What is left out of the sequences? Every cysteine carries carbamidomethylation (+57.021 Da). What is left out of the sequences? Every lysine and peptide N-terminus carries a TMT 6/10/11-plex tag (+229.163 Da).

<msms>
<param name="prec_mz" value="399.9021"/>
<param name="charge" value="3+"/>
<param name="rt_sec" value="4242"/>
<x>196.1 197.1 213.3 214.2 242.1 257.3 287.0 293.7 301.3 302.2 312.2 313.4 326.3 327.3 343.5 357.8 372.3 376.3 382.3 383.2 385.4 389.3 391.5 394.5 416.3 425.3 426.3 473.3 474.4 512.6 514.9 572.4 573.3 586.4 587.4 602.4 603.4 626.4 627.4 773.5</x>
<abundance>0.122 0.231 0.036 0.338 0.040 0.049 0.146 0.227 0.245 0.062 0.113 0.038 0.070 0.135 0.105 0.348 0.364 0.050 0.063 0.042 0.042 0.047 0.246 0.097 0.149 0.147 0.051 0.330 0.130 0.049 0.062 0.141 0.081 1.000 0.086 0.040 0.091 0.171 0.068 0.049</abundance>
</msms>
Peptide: EGPLFIHR
Chance of being right: 0.99
Alternative assignments: none
Modified residues: only the fixed ones
Calculated monoisotopic mass: 1196.6869 Da
Precursor error: -2.0 ppm
Explained intensity: 21%
Residues the ladder does not order: E1-G2
Fragment matches: {"213.3": "y3(2+)", "287.0": "y4(2+)", "312.2": "y2", "343.5": "y5(2+)", "416.3": "b2", "425.3": "y3", "426.3": "y3 13C", "512.6": "b7(2+)", "572.4": "y4", "626.4": "b4", "627.4": "b4 13C", "773.5": "b5"}

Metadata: Organism: Homo sapiens. Digestion of the proteins employed trypsin. Note that the data were acquired on Orbitrap Fusion Lumos with CID fragmentation. Fragment tolerance: 0.5 m/z.